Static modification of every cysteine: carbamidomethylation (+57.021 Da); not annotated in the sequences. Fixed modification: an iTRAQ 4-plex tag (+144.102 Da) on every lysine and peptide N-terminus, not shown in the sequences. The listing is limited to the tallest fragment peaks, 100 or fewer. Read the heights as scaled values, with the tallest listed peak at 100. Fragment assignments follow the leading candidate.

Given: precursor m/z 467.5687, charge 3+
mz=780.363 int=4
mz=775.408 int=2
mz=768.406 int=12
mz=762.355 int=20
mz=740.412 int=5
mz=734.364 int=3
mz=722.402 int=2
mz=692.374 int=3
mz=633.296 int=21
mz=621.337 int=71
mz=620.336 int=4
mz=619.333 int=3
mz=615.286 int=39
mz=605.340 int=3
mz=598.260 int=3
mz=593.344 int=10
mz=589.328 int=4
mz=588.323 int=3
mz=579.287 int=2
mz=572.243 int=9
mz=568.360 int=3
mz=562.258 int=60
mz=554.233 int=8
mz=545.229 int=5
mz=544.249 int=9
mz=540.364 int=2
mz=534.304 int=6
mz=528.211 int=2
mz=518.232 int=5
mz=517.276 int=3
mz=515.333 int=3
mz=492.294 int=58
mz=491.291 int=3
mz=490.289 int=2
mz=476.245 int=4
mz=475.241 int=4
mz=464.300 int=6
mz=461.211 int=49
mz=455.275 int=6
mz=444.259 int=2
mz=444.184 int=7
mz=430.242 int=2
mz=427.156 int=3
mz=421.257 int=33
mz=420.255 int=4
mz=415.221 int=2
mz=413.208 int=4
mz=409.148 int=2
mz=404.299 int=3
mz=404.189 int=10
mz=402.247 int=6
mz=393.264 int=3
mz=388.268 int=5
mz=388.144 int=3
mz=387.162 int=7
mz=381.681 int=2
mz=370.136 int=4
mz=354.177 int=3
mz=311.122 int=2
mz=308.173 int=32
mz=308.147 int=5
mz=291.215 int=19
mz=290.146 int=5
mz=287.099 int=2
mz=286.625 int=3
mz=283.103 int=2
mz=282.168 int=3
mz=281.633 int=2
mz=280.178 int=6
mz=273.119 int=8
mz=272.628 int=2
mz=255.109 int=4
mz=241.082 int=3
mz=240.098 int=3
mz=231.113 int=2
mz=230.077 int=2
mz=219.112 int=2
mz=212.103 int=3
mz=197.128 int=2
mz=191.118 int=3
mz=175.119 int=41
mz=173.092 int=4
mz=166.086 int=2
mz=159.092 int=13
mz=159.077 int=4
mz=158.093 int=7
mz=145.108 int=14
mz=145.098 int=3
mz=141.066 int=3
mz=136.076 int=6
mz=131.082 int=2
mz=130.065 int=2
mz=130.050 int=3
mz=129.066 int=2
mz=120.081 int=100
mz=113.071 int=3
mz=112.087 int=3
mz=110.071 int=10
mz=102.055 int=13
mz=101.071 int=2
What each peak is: 102.055 (immonium E), 112.087 (immonium R-NH3), 120.081 (immonium F), 131.082 (int. TG-CO), 136.076 (immonium Y), 141.066 (int. TG-H2O), 145.098 (int. AT-CO), 145.108 (whole tag), 158.093 (y1-NH3), 159.077 (int. TG), 173.092 (int. AT), 175.119 (y1), 191.118 (int. FA-CO), 219.112 (int. FA), 230.077 (int. ND), 272.628 (y5-H2O^2), 273.119 (y2-NH3), 280.178 (a1), 281.633 (y5^2), 287.099 (int. GND), 290.146 (y2), 308.147 (y6-H2O^2), 308.173 (b1), 381.681 (y7-H2O^2), 387.162 (y3-NH3), 388.144 (int. TGND), 393.264 (a2), 404.189 (y3), 421.257 (b2), 444.184 (y4-NH3), 461.211 (y4), 464.300 (a3), 492.294 (b3), 544.249 (y5-H2O), 545.229 (y5-NH3), 562.258 (y5), 593.344 (a4), 615.286 (y6-H2O), 621.337 (b4), 633.296 (y6), 740.412 (a5), 762.355 (y7-H2O), 768.406 (b5), 780.363 (y7)
Candidate peptides:
1) YLAEFATGNDR | 0.99
Modifications: only the fixed ones
Chemical formula: C59[13C]3H93N16[15N]O20
Share of listed intensity explained: 76%
Bond coverage: 10 of 10
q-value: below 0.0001
Precursor neutral mass: 1399.684 Da
Residues whose order the peaks leave open: none

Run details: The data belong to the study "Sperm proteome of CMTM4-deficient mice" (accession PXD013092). The sample was prepared from Mus musculus. The sample: material: sperm; itraq mix: Cmtm4 knockout and wild type. The proteins were cleaved with trypsin. Instrument of acquisition: Q Exactive.